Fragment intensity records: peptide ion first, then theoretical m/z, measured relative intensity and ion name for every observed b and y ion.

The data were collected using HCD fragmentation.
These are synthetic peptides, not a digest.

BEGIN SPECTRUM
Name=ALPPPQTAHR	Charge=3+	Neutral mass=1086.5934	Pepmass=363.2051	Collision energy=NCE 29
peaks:
(175.119; 310) (y(1))
(185.128; 130) (b(2))
(312.178; 120) (y(2))
(355.191; 450) (y(6)++)
(383.215; 60) (y(3))
(403.717; 999) (y(7)++)
(452.243; 100) (y(8)++)
(484.263; 210) (y(4))
(612.321; 130) (y(5))
(709.374; 440) (y(6))
(806.427; 130) (y(7))
END SPECTRUM

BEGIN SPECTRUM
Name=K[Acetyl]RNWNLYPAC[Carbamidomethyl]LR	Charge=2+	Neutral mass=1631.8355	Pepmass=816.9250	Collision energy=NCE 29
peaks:
(175.119; 699) (y(1))
(327.214; 110) (b(2))
(616.324; 659) (y(5))
(779.387; 420) (y(6))
(854.463; 340) (b(6))
(892.471; 120) (y(7))
(1006.514; 160) (y(8))
(1017.526; 999) (b(7))
(1192.593; 140) (y(9))
(1306.636; 280) (y(10))
(1345.647; 100) (b(10))
(1458.731; 120) (b(11))
END SPECTRUM

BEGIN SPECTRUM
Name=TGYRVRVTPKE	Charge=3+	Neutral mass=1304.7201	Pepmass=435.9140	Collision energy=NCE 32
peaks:
(148.060; 819) (y(1))
(159.076; 50) (b(2))
(276.155; 40) (y(2))
(367.209; 120) (b(6)++)
(373.208; 60) (y(3))
(416.743; 100) (b(7)++)
(467.267; 899) (b(8)++)
(515.793; 50) (b(9)++)
(579.841; 999) (b(10)++)
(602.844; 50) (y(10)++)
END SPECTRUM

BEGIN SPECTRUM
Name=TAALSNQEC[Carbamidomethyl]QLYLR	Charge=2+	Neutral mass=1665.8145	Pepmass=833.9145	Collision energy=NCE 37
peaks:
(173.092; 999) (b(2))
(175.119; 360) (y(1))
(244.129; 859) (b(3))
(288.203; 180) (y(2))
(357.213; 20) (b(4))
(444.245; 20) (b(5))
(451.266; 290) (y(3))
(558.288; 10) (b(6))
(564.350; 190) (y(4))
(692.409; 130) (y(5))
(852.440; 400) (y(6))
(981.482; 400) (y(7))
(1109.541; 250) (y(8))
(1223.584; 280) (y(9))
(1310.616; 729) (y(10))
(1423.700; 120) (y(11))
(1494.737; 70) (y(12))
END SPECTRUM

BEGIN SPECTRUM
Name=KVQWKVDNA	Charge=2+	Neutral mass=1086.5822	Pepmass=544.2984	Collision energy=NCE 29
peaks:
(204.098; 428) (y(2))
(228.171; 428) (b(2))
(356.229; 628) (b(3))
(442.753; 770) (b(7)++)
(499.775; 542) (b(8)++)
(542.309; 342) (b(4))
(546.288; 542) (y(5))
(732.367; 713) (y(6))
(769.472; 428) (b(6))
(860.426; 999) (y(7))
(884.499; 713) (b(7))
(959.495; 599) (y(8))
END SPECTRUM

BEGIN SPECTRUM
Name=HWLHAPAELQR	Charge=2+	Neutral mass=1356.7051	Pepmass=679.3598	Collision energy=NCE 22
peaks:
(175.119; 50) (y(1))
(324.146; 999) (b(2))
(416.262; 80) (y(3))
(437.230; 390) (b(3))
(461.249; 100) (y(8)++)
(517.791; 50) (y(9)++)
(574.288; 210) (b(4))
(610.830; 649) (y(10)++)
(645.326; 410) (b(5))
(713.394; 669) (y(6))
(784.431; 410) (y(7))
(921.490; 609) (y(8))
(942.458; 50) (b(8))
(1034.574; 839) (y(9))
(1055.542; 10) (b(9))
(1183.601; 20) (b(10))
(1220.653; 40) (y(10))
END SPECTRUM

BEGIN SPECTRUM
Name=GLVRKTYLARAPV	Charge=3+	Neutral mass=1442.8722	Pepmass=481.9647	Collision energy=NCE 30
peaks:
(118.086; 20) (y(1))
(171.113; 120) (b(2))
(215.139; 160) (y(2))
(270.181; 20) (b(3))
(286.176; 30) (y(3))
(313.703; 60) (y(6)++)
(328.216; 180) (b(6)++)
(395.235; 70) (y(7)++)
(409.748; 140) (b(7)++)
(426.282; 40) (b(4))
(442.277; 100) (y(4))
(445.758; 10) (y(8)++)
(466.290; 100) (b(8)++)
(513.314; 999) (y(5))
(554.377; 320) (b(5))
(579.859; 100) (b(10)++)
(587.856; 150) (y(10)++)
(615.378; 180) (b(11)++)
(626.398; 779) (y(6))
(637.391; 789) (y(11)++)
(655.425; 110) (b(6))
(693.933; 10) (y(12)++)
(789.462; 280) (y(7))
(818.488; 60) (b(7))
(890.509; 40) (y(8))
(1018.604; 10) (y(9))
END SPECTRUM

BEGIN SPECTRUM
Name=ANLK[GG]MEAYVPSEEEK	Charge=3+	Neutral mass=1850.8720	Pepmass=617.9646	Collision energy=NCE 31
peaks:
(147.113; 40) (y(1))
(186.087; 80) (b(2))
(276.155; 30) (y(2))
(299.171; 30) (b(3))
(359.666; 260) (y(6)++)
(405.198; 30) (y(3))
(409.201; 20) (y(7)++)
(436.718; 10) (b(7)++)
(534.241; 30) (y(4))
(541.309; 30) (b(4))
(616.311; 20) (b(10)++)
(621.273; 130) (y(5))
(672.350; 30) (b(5))
(718.325; 999) (y(6))
(777.361; 20) (y(12)++)
(801.392; 30) (b(6))
(817.394; 80) (y(7))
(872.429; 130) (b(7))
(980.457; 50) (y(8))
(1035.493; 160) (b(8))
(1051.494; 20) (y(9))
(1134.561; 20) (b(9))
END SPECTRUM

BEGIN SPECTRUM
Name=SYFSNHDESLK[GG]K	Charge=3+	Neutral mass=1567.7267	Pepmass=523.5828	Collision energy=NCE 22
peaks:
(251.103; 120) (b(2))
(398.171; 10) (b(3))
(485.751; 10) (y(7)++)
(542.773; 20) (y(8)++)
(586.289; 140) (y(9)++)
(659.823; 999) (y(10)++)
(741.355; 30) (y(11)++)
END SPECTRUM

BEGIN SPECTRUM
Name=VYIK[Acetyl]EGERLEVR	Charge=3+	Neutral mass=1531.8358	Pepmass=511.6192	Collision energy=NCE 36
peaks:
(175.119; 120) (y(1))
(263.139; 90) (b(2))
(274.187; 320) (y(2))
(336.711; 40) (y(5)++)
(403.230; 20) (y(3))
(429.743; 120) (y(7)++)
(494.265; 120) (y(8)++)
(516.314; 30) (y(4))
(579.317; 539) (y(9)++)
(635.859; 999) (y(10)++)
(717.391; 539) (y(11)++)
END SPECTRUM

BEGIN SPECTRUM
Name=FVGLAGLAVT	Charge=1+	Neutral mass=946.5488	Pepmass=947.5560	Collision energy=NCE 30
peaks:
(247.144; 330) (b(2))
(304.166; 999) (b(3))
(417.250; 470) (b(4))
(488.287; 679) (b(5))
(545.308; 779) (b(6))
(658.392; 759) (b(7))
(701.419; 410) (y(8))
(729.429; 879) (b(8))
(828.498; 180) (b(9))
END SPECTRUM

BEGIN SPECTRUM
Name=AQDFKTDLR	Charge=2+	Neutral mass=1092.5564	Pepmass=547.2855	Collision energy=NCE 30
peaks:
(175.119; 169) (y(1))
(200.103; 220) (b(2))
(288.203; 999) (y(2))
(315.130; 237) (b(3))
(316.690; 17) (y(5)++)
(390.224; 85) (y(6)++)
(403.230; 34) (y(3))
(447.738; 152) (y(7)++)
(462.198; 51) (b(4))
(504.278; 237) (y(4))
(511.767; 85) (y(8)++)
(632.373; 186) (y(5))
(691.341; 34) (b(6))
(779.441; 203) (y(6))
(806.368; 322) (b(7))
(894.468; 440) (y(7))
END SPECTRUM

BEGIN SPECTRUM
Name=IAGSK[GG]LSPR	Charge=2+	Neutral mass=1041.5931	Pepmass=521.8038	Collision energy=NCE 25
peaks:
(175.119; 20) (y(1))
(185.128; 390) (b(2))
(242.150; 80) (b(3))
(272.172; 230) (y(2))
(329.182; 30) (b(4))
(357.716; 50) (y(5)++)
(359.204; 360) (y(3))
(401.233; 100) (y(6)++)
(429.743; 839) (y(7)++)
(465.262; 859) (y(8)++)
(472.288; 330) (y(4))
(571.320; 140) (b(5))
(684.404; 170) (b(6))
(714.426; 130) (y(5))
(771.436; 120) (b(7))
(801.458; 120) (y(6))
(858.479; 999) (y(7))
(929.516; 350) (y(8))
END SPECTRUM

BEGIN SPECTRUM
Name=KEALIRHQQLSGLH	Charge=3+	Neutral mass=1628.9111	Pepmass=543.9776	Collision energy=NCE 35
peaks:
(156.077; 999) (y(1))
(258.145; 40) (b(2))
(269.161; 60) (y(2))
(326.182; 60) (y(3))
(329.182; 20) (b(3))
(413.214; 90) (y(4))
(424.759; 20) (b(7)++)
(442.266; 10) (b(4))
(460.241; 10) (y(8)++)
(488.788; 50) (b(8)++)
(526.298; 50) (y(5))
(538.291; 200) (y(9)++)
(552.817; 110) (b(9)++)
(594.833; 70) (y(10)++)
(609.359; 50) (b(10)++)
(651.375; 60) (y(11)++)
(652.875; 20) (b(11)++)
(654.357; 10) (y(6))
(681.386; 110) (b(12)++)
(686.894; 280) (y(12)++)
(711.451; 10) (b(6))
(737.928; 60) (b(13)++)
(751.415; 240) (y(13)++)
(782.416; 10) (y(7))
(919.474; 10) (y(8))
(976.569; 20) (b(8))
(1104.627; 20) (b(9))
(1217.711; 40) (b(10))
END SPECTRUM